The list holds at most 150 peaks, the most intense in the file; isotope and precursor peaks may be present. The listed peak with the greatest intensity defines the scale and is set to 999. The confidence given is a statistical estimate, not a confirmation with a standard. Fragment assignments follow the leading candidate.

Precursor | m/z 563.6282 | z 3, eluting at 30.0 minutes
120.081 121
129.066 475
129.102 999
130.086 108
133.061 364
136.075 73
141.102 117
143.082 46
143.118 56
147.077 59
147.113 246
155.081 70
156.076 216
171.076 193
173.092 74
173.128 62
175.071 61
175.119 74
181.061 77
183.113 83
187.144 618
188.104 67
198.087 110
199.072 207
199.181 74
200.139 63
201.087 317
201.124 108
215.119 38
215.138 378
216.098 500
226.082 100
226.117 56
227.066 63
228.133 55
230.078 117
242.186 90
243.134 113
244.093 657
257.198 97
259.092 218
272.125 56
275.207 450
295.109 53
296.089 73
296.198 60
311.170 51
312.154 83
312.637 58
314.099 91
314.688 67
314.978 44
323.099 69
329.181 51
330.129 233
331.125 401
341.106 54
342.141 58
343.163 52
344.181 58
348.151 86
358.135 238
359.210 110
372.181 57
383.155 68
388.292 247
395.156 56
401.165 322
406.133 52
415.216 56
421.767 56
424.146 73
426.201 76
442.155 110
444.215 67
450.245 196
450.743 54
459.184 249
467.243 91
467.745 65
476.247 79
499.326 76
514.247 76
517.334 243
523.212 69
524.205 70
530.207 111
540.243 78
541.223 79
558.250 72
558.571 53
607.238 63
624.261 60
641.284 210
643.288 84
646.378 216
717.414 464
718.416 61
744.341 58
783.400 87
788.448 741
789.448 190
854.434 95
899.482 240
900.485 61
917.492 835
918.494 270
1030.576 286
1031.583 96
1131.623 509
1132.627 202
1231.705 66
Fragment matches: 147.113 -> y1 +K, 275.207 -> y2 +K, 388.292 -> y3 +I, 517.334 -> y4 +E, 646.378 -> y5 +E, 717.414 -> y6 +A, 359.210 -> y6++, 788.448 -> y7 +A, 917.492 -> y8 +E, 1030.576 -> y9 +I, 1131.623 -> y10 +T, 216.098 -> b2 +TN, 331.125 -> b3 +D, 459.184 -> b4 +Q, 558.250 -> b5 +V, 129.102 -> y1-H2O, 130.086 -> y1-NH3, 257.198 -> y2-H2O, 499.326 -> y4-H2O, 314.688 -> y5-H2O++, 899.482 -> y8-H2O, 450.245 -> y8-H2O++, 198.087 -> b2-H2O, 199.072 -> b2-NH3, 314.099 -> b3-NH3, 442.155 -> b4-NH3, 540.243 -> b5-H2O, 541.223 -> b5-NH3, 641.284 -> b6-H2O, 188.104 -> a2, 143.082 -> AA internal, 173.092 -> EA-CO internal, 173.128 -> VT-CO internal, 183.113 -> VT-H2O internal, 187.144 -> TI-CO internal, 200.139 -> QV-CO internal, 201.087 -> EA internal, 201.124 -> VT internal, 215.138 -> TI internal, 228.133 -> QV internal, 230.078 -> ND internal, 242.186 -> IK internal, 243.134 -> IE internal, 244.093 -> DQ internal, 259.092 -> EE internal, 272.125 -> EAA internal, 311.170 -> QVT-H2O internal, 329.181 -> QVT internal, 330.129 -> AEE internal, 343.163 -> DQV internal, 344.181 -> TIE internal, 358.135 -> NDQ internal, 401.165 -> EAAE internal, 415.216 -> TIEA internal, 450.743 -> y8-H2O++ iso1, 718.416 -> y6 iso1, 789.448 -> y7 iso1, 900.485 -> y8-H2O iso1, 918.494 -> y8 iso1, 1031.583 -> y9 iso1, 1132.627 -> y10 iso1
Assignment: TNDQVTIEAAEEIKK
Match confidence: high
Modified residues: none
Chemical formula: C71H121N19O28
Bonds covered: 13 of 14
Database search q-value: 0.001
Species: Plasmodium falciparum
Measured neutral mass: 1687.863 Da
Residues whose order the peaks leave open: T1-N2

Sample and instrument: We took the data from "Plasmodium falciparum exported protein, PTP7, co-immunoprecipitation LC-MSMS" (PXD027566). The sample is from Plasmodium falciparum 3D7. Sample details: material: infected red blood cells, mid-trophozoite stage; genotype: PTP7-GFP endogenous tag; treatment: GFP-Trap pull-down of PTP7-GFP; time: mid-trophozoite stage; medium: RPMI 1640 with human serum and AlbuMAX II, human red blood cells; extract: co-immunoprecipitation eluate (GFP-Trap). Protein cleavage by trypsin. Spectra were acquired on Q Exactive HF.